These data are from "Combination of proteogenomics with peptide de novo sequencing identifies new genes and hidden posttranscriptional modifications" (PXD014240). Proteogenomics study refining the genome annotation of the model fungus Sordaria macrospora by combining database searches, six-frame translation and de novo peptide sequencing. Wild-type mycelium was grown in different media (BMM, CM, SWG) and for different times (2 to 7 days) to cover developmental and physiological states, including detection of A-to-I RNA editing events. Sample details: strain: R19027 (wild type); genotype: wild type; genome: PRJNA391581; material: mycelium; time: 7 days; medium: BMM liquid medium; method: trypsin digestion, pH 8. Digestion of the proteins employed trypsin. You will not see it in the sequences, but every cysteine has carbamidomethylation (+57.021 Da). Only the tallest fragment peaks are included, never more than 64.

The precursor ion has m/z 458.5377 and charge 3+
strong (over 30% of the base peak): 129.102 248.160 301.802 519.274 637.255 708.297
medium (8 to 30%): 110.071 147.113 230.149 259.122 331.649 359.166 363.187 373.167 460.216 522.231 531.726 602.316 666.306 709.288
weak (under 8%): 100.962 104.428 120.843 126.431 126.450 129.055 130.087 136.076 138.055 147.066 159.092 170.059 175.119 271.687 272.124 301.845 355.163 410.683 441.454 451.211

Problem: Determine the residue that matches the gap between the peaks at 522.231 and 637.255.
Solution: The gap comes to 115.024. The residue that fits is aspartate (D), residue mass 115.027.

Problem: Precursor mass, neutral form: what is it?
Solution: 1372.591 Da; that is (m/z − 1.00728) times 3.

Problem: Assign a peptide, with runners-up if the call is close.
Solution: SRDYDAM(ox)GVDTK - 99%

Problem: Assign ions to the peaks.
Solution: {"y1-H2O": 129.102, "y1-NH3": 130.087, "imm Y": 136.076, "y1": 147.113, "y2-H2O": 230.149, "y2": 248.160, "internal GVD": 272.124, "b3": 359.166, "y3": 363.187, "y5": 519.274, "b4": 522.231, "y6-CH4SO": 602.316, "b5": 637.255, "y6": 666.306, "b6": 708.297}

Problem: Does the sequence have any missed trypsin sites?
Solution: 1, C-terminal to R2.

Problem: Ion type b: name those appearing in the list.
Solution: b3, b4, b5 and b6.

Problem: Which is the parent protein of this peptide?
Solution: RuvB-like helicase (SMACR_04189, A0A8S8ZG98), residues 210 to 221.